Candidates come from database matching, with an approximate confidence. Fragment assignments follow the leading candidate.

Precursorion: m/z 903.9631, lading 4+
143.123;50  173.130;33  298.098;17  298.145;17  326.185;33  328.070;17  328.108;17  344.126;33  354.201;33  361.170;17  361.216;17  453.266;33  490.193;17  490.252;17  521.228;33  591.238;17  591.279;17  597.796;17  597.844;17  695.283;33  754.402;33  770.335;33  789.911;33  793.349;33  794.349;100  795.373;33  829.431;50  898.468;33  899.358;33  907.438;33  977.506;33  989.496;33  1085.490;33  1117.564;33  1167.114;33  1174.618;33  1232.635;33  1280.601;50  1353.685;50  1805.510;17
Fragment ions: 695.283 = y5, 794.349 = y6 +V, 907.438 = y7 +L, 1280.601 = y10 +MLE, 1167.114 = b21++, 1232.635 = b22++ +M, 1353.685 = b24++ +LE
Rank 1: QVGVQHLVVFVNKVDTIDDPEMLELVEMEMR
Conf.: possible, 45%
Lower-ranked matches: QVGVQHIVVFVNKVDTIDDPEMLELVEMEMR - unlikely, 10%
I/L variants: identical fragment masses.

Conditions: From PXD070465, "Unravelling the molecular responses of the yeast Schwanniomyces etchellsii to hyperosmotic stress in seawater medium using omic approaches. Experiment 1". Digestion: trypsin. Spectra were acquired on TripleTOF 6600+.